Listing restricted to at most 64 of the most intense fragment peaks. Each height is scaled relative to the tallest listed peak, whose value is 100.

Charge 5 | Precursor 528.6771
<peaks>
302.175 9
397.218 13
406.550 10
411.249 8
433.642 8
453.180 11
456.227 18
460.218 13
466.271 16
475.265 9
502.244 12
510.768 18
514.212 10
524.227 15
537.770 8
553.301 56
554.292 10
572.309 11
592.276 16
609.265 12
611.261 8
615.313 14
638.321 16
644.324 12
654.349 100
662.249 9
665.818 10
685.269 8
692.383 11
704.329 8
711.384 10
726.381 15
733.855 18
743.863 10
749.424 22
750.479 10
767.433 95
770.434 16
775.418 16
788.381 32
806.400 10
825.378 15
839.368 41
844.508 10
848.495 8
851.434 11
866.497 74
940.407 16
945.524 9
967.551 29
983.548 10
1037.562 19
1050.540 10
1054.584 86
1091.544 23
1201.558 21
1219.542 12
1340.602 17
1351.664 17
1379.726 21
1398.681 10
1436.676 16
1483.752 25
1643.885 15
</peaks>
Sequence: TPAM(ox)HASLDKFLASVSTVLTSKYR, high, 90%
PTMs: oxidation on M4
Backbone bonds with an ion: 10 of 23
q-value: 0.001
Neutral mass: 2638.349 Da
Labelled peaks:
mz,ion
453.180,PAM(ox)H internal
466.271,y3
475.265,y8-H2O++
524.227,PAM(ox)HA internal
553.301,y4
611.261,PAM(ox)HAS internal
654.349,y5
743.863,b14++
749.424,y6-H2O
767.433,y6
825.378,b8
848.495,y7-H2O
866.497,y7
940.407,b9
967.551,y8
1037.562,y9-NH3
1054.584,y9

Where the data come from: The sample comes from Rattus norvegicus. The sample: material: striatal slice releasate; extract: C18 microbead capture. Which protease was used? None; the peptides were measured undigested. The peptides were measured on timsTOF Pro 2.